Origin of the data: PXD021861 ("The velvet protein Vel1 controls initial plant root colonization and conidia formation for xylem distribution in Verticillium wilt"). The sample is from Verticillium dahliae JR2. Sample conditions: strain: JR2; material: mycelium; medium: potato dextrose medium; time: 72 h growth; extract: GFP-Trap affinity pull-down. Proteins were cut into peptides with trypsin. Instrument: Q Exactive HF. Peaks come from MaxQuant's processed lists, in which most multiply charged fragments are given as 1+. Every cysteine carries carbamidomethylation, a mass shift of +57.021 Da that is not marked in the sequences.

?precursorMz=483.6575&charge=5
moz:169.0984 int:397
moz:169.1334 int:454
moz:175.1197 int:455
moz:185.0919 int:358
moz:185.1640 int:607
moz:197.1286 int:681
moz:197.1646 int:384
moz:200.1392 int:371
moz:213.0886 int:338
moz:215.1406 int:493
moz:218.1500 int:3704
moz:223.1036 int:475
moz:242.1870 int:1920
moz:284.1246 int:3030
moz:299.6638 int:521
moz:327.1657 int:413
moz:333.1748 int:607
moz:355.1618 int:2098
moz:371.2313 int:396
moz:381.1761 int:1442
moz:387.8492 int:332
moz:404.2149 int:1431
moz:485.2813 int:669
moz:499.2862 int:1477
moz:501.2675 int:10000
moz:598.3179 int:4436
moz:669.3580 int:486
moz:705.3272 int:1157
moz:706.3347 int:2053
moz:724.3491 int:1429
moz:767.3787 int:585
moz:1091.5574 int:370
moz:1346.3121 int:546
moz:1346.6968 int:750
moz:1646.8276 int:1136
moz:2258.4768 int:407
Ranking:
* LKEGEVDDHKGPVELVAPPADAK 90%
Elemental formula: C106H172N28O36
Mass error: +0.9 ppm
Intensity explained: 73%
Cleavages seen: 10 of 22
Peak assignments: {"169.0984": "int(AP)", "169.1334": "int(PV-CO)", "197.1286": "int(PV)", "200.1392": "y(2)-H2O", "218.1500": "y(2)", "242.1870": "b(2)", "284.1246": "int(PAD)", "299.6638": "y(6)++", "333.1748": "y(3)", "355.1618": "int(PADA)", "371.2313": "b(3)", "381.1761": "int(PPAD)", "404.2149": "y(4)", "501.2675": "y(5)", "598.3179": "y(6)", "669.3580": "y(7)", "767.3787": "b(14)++", "1646.8276": "b(15)"}